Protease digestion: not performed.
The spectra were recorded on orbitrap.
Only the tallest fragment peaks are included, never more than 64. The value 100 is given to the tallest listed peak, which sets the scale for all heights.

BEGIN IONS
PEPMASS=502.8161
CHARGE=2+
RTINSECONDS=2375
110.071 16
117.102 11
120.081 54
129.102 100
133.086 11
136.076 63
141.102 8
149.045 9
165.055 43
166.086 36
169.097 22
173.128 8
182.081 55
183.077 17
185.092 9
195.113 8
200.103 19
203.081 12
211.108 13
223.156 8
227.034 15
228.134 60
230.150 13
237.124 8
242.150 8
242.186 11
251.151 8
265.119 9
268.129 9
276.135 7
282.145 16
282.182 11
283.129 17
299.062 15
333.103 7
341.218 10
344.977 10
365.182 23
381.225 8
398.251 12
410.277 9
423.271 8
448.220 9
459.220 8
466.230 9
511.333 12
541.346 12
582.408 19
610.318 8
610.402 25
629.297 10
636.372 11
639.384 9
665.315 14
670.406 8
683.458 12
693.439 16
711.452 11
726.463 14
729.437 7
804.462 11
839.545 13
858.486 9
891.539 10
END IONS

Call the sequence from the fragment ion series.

Precursor at m/z 502.8161 and 2+, hence neutral mass 1003.618 Da.

The b series goes from the N-terminus, and its starting value is a proton (1.007):
b2 242.150: +241.143 = a gap, perhaps L/I + Q
b3 398.251: +156.101 = R
b4 511.333: +113.082 = L/I
b5 610.402: +99.069 = V
b6 711.452: +101.050 = T
b7 839.545: +128.093 = K
Step from the final b ion to the whole peptide (MH+ - H2O): 147.07 = F

From these steps alone: <gap 241.143>RLVTKF. I and L are not distinguished.

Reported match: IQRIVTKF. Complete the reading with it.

The gap of 241.143 is IQ, calculated 241.143.
Peptide mass: 1003.618 Da (calculated).

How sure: 99%
Fragment ions: 166.086 is y1; 891.539 is y7; 242.150 is b2; 398.251 is b3; 511.333 is b4; 610.402 is b5; 711.452 is b6; 839.545 is b7; 381.225 is b3-NH3; 693.439 is b6-H2O; 582.408 is a5; 683.458 is a6; 120.081 is immonium F